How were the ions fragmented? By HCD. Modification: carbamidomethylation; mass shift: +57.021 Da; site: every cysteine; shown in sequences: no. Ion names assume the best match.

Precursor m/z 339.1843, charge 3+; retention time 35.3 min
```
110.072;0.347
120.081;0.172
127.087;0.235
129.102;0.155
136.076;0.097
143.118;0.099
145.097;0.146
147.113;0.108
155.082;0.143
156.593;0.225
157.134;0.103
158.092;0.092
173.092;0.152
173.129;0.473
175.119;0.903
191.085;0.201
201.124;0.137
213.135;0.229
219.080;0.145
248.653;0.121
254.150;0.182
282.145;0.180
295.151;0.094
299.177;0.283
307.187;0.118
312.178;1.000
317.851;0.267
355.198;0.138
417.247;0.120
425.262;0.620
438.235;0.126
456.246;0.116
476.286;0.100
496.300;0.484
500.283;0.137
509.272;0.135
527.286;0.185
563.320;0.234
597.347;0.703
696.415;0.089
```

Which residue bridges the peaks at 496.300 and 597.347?
The interval measures 101.047 and matches threonine (T), residue mass 101.048.

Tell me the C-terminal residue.
Arginine, symbol R.

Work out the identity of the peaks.
m/z 175.119: y1+ +R
m/z 312.178: y2+ +H
m/z 156.593: y2++
m/z 425.262: y3+ +L
m/z 213.135: y3++
m/z 496.300: y4+ +A
m/z 248.653: y4++
m/z 597.347: y5+ +T
m/z 299.177: y5++
m/z 696.415: y6+ +V
m/z 219.080: b2+ +M[+15.9949]A
m/z 158.092: y1-NH3+
m/z 295.151: y2-NH3+
m/z 155.082: b2-CH4SO+
m/z 355.198: b4-CH4SO+
m/z 456.246: b5-CH4SO+
m/z 527.286: b6-CH4SO+
m/z 191.085: a2+
m/z 317.851: precursor-CH4SO+++
m/z 145.097: internal AT-CO
m/z 173.092: internal AT
m/z 173.129: internal TV-CO
m/z 201.124: internal TV
m/z 110.072: immonium H

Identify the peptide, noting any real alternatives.
M[+15.9949]ATVTALHR, 99%